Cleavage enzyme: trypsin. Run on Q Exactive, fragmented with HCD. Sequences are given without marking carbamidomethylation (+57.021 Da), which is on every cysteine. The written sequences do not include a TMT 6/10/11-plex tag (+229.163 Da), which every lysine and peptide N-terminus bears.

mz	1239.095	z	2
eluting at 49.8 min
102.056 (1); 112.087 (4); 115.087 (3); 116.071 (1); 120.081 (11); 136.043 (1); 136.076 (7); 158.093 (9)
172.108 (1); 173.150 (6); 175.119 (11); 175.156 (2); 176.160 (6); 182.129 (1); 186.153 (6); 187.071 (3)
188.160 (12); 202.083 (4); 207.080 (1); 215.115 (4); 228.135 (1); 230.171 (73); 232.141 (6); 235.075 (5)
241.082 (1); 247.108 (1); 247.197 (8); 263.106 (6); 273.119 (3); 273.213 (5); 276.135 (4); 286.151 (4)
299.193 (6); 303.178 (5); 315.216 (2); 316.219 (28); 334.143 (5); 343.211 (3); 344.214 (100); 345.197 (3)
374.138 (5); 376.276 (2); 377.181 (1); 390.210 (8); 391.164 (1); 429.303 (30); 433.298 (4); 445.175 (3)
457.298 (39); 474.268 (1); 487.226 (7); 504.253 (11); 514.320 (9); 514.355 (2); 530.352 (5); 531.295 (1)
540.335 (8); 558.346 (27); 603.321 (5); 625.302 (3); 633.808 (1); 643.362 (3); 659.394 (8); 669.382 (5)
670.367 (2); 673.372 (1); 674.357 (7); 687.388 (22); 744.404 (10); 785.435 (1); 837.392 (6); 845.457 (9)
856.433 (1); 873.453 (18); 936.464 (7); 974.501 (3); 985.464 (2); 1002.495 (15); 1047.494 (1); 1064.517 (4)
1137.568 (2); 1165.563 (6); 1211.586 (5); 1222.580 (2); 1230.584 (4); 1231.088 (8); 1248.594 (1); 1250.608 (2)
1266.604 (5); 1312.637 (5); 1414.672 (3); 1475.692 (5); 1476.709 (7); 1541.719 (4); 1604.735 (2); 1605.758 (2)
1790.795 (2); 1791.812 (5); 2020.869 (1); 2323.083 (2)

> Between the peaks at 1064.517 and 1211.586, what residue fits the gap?
The spacing comes out at 147.069. That corresponds to phenylalanine (F), residue mass 147.068.

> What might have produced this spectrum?
NLTEGEEYTFQVM[Dioxidation]AVNSAGR - 90%

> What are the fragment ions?
m/z 102.056: immonium E
m/z 112.087: immonium R-NH3
m/z 120.081: immonium F
m/z 136.076: immonium Y
m/z 158.093: y1-NH3
m/z 175.119: y1
m/z 187.071: int. EG
m/z 202.083: int. NS
m/z 207.080: int. M[Dioxidation]A-CO
m/z 215.115: y2-NH3
m/z 228.135: int. QV
m/z 230.171: intact tag
m/z 232.141: y2
m/z 235.075: int. M[Dioxidation]A
m/z 263.106: int. VM[Dioxidation]
m/z 273.119: int. NSA
m/z 276.135: int. FQ
m/z 286.151: y3-NH3
m/z 303.178: y3
m/z 316.219: a1
m/z 334.143: int. VM[Dioxidation]A
m/z 344.214: b1
m/z 377.181: int. TFQ
m/z 390.210: y4
m/z 391.164: int. QVM[Dioxidation]
m/z 429.303: a2
m/z 457.298: b2
m/z 487.226: y5-NH3
m/z 504.253: y5
m/z 530.352: a3
m/z 540.335: b3-H2O
m/z 558.346: b3
m/z 603.321: y6
m/z 659.394: a4
m/z 669.382: b4-H2O
m/z 670.367: b4-NH3
m/z 674.357: y7
m/z 687.388: b4
m/z 744.404: b5
m/z 837.392: y8
m/z 845.457: a6
m/z 856.433: b6-NH3
m/z 873.453: b6
m/z 936.464: y9
m/z 974.501: a7
m/z 985.464: b7-NH3
m/z 1002.495: b7
m/z 1047.494: y10-NH3
m/z 1064.517: y10
m/z 1137.568: a8
m/z 1165.563: b8
m/z 1211.586: y11
m/z 1230.584: p-NH3 2+
m/z 1231.088: p-NH3 2+ iso1
m/z 1248.594: b9-H2O
m/z 1266.604: b9
m/z 1312.637: y12
m/z 1475.692: y13
m/z 1604.735: y14
m/z 1790.795: y16

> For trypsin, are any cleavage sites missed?
Missed cleavages: none.

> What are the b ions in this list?
b1, b2, b3, b4, b5, b6, b7, b8 and b9.

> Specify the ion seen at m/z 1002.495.
m/z 1002.495 represents b7, namely the first 7 residues (NLTEGEE), charge 1+.

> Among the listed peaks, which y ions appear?
y1, y2, y3, y4, y5, y6, y7, y8, y9, y10, y11, y12, y13, y14 and y16.